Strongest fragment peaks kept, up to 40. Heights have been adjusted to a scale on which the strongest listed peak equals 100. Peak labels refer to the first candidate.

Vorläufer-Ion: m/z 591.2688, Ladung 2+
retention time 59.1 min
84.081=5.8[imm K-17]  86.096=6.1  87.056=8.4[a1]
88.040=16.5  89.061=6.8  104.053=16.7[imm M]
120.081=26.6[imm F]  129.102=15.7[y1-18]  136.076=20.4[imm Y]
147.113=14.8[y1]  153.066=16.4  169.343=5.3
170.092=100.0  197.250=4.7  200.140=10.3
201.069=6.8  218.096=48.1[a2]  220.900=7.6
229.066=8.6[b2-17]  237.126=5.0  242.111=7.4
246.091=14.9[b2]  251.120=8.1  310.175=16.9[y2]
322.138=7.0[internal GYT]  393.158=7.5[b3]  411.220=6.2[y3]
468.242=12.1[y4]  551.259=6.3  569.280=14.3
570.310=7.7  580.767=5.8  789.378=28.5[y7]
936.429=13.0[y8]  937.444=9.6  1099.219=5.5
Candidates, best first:
  NMFGYTGTYK - 0.99
PTMs: none; Chemical formula: C54H76N12O16S; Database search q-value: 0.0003; Protein match: Purine nucleoside phosphorylase DeoD-type (deoD, Q04L76)

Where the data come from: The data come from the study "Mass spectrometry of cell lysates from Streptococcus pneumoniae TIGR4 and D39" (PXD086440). The study covers Streptococcus pneumoniae TIGR4 and Streptococcus pneumoniae D39. Sample conditions: strain: D39; genotype: wild type; material: cell lysate; extract: size-exclusion fractions 4-5, >10 kDa, SDS-PAGE band. Protease: trypsin. The spectra come from Q Exactive HF, and fragmentation was by HCD.